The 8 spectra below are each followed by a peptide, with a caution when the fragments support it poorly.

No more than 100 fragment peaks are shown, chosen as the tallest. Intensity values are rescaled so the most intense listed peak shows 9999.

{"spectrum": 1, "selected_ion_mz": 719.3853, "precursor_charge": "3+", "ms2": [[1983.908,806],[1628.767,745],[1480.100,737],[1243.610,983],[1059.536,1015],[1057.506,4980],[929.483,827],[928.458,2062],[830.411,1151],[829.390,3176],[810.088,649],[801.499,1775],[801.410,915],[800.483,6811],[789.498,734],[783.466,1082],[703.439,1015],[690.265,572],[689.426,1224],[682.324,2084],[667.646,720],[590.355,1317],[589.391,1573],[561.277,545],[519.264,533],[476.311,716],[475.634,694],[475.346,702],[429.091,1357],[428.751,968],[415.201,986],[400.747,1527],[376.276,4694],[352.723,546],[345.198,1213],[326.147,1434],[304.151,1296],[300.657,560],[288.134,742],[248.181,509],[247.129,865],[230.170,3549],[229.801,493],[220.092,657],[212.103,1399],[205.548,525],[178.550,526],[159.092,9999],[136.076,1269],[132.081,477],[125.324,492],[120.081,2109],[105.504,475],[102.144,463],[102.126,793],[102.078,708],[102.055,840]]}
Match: unknown

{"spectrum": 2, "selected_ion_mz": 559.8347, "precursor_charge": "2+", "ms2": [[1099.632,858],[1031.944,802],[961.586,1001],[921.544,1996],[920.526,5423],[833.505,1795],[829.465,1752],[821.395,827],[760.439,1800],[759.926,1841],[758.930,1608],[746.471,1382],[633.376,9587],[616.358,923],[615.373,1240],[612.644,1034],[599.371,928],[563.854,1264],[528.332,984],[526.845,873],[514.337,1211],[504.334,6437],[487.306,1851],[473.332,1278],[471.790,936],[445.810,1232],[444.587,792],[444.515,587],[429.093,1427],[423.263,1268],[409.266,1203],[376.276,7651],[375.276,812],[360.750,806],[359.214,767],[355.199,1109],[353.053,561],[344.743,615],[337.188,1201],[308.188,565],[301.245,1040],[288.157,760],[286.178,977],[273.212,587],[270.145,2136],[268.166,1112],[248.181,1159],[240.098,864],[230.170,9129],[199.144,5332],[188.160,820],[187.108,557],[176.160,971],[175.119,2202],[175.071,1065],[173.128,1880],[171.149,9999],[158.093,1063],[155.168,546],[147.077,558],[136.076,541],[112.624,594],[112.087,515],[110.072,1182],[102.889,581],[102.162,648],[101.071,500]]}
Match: unidentified

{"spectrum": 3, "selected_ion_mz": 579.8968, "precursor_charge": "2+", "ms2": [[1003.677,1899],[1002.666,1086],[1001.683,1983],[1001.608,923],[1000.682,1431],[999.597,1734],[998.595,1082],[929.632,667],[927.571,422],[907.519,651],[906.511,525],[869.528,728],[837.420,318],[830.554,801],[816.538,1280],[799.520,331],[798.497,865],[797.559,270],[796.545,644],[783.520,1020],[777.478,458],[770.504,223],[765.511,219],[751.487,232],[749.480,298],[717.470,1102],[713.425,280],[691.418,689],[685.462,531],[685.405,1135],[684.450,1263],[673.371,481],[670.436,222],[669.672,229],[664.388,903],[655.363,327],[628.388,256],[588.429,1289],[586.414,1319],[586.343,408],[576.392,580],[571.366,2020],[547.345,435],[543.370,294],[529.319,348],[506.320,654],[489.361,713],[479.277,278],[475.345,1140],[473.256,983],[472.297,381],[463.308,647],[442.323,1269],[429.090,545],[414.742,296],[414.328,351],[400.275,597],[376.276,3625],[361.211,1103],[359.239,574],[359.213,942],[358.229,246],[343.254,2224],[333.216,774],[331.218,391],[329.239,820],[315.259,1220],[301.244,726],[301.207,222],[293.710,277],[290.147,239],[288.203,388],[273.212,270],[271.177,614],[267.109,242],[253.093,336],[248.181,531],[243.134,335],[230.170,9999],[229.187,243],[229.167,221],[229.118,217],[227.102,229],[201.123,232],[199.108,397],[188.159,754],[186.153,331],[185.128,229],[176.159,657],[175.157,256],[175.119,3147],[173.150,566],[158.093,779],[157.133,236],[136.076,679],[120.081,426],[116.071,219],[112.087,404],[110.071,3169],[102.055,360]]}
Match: not identified

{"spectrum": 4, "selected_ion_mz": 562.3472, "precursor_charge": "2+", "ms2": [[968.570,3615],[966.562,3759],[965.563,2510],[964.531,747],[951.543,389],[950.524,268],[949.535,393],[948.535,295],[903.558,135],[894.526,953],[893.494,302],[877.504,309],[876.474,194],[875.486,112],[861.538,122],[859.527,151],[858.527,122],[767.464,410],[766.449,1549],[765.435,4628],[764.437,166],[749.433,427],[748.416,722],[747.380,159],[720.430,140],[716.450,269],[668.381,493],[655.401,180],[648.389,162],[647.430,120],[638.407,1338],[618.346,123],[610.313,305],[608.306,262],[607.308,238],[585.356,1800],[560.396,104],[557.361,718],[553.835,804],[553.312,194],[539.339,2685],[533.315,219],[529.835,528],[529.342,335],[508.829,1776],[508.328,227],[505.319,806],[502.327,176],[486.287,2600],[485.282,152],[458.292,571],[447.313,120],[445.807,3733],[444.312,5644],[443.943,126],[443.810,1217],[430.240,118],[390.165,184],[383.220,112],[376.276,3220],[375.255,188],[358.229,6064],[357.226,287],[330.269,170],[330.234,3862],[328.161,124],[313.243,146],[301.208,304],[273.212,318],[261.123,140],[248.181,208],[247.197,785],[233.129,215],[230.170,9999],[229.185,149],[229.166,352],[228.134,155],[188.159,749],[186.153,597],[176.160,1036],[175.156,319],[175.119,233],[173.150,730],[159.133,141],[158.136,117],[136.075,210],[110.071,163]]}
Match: none found

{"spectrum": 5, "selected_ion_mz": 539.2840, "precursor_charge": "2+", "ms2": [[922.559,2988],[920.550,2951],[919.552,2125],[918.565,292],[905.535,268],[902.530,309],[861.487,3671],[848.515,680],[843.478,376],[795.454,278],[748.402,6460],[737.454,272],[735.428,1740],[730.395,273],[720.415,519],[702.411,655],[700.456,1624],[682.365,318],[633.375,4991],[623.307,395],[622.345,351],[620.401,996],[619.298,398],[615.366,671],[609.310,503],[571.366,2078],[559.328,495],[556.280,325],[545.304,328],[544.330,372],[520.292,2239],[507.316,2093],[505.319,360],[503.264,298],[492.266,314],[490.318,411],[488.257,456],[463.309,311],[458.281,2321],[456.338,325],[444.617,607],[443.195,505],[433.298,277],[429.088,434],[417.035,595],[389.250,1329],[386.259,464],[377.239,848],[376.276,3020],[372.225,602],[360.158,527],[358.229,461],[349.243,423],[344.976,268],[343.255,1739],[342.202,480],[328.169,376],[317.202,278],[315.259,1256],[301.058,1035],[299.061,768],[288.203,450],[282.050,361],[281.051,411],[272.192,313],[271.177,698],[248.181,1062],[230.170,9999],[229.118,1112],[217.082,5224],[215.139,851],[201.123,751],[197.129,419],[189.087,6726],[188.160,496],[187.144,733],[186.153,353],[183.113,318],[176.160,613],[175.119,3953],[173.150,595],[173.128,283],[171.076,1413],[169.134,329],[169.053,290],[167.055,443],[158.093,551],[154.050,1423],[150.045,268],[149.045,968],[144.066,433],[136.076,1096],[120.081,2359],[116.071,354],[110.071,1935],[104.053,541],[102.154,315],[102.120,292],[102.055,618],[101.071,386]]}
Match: unassigned

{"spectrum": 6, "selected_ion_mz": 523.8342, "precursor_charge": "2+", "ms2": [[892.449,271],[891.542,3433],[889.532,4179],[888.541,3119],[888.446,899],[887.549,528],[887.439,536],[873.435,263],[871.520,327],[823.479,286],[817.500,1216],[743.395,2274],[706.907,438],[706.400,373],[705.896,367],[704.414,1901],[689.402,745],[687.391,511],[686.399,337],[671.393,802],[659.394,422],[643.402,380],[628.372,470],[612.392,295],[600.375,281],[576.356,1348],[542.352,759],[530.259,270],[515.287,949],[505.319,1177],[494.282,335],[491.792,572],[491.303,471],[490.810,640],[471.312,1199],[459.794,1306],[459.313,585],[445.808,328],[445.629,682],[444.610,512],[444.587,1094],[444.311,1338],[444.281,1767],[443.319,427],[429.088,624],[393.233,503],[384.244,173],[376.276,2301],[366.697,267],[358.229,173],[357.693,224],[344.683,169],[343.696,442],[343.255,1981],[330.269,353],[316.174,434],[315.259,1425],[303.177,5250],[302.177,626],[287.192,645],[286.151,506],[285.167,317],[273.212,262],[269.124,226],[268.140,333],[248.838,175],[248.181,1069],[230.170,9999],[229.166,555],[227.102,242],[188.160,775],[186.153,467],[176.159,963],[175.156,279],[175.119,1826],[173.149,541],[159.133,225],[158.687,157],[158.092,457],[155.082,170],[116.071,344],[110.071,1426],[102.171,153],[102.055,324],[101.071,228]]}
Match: unidentified

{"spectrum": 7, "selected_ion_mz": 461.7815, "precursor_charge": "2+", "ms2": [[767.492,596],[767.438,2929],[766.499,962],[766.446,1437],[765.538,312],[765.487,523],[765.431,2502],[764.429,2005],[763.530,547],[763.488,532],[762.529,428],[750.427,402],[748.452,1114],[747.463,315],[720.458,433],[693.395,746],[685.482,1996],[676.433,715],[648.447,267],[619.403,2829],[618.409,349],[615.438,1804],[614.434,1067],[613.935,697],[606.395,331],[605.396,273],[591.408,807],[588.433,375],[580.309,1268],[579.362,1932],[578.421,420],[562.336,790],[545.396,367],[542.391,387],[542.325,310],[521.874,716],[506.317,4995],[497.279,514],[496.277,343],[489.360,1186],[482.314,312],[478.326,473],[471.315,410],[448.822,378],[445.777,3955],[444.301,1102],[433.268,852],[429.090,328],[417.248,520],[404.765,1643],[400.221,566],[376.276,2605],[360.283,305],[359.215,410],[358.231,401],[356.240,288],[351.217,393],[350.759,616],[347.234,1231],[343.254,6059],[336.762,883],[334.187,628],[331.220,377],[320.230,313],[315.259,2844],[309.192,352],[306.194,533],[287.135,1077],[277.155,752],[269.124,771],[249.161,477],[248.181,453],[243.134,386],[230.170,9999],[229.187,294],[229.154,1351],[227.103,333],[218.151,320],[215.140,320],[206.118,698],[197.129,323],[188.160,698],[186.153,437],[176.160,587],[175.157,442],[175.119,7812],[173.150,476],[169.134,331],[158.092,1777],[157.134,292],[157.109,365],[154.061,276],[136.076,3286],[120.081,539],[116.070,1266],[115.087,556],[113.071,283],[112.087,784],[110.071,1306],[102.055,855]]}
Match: unidentified

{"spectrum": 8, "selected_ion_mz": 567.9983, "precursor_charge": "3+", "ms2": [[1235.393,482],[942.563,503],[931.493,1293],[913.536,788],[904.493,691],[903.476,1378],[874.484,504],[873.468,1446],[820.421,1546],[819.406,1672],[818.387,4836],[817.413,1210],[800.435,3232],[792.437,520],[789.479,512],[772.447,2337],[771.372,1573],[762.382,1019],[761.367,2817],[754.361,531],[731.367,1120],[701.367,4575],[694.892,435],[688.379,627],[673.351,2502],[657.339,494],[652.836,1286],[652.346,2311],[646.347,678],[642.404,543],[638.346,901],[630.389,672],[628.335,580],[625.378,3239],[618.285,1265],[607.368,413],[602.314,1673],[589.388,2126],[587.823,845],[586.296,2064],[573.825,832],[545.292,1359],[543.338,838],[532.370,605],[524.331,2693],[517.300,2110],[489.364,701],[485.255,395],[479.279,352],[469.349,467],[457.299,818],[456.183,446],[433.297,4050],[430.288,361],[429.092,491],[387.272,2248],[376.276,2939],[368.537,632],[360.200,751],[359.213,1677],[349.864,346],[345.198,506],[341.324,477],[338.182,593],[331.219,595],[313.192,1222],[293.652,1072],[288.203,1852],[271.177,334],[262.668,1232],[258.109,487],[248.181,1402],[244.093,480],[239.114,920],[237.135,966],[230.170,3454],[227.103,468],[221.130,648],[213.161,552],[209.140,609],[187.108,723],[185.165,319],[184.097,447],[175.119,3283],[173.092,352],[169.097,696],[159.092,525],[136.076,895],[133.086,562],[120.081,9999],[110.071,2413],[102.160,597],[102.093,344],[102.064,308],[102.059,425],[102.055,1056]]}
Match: unknown

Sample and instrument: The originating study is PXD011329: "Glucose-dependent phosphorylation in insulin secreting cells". The sample material stems from Rattus norvegicus. The sample was digested using trypsin. Acquired on LTQ Orbitrap Elite.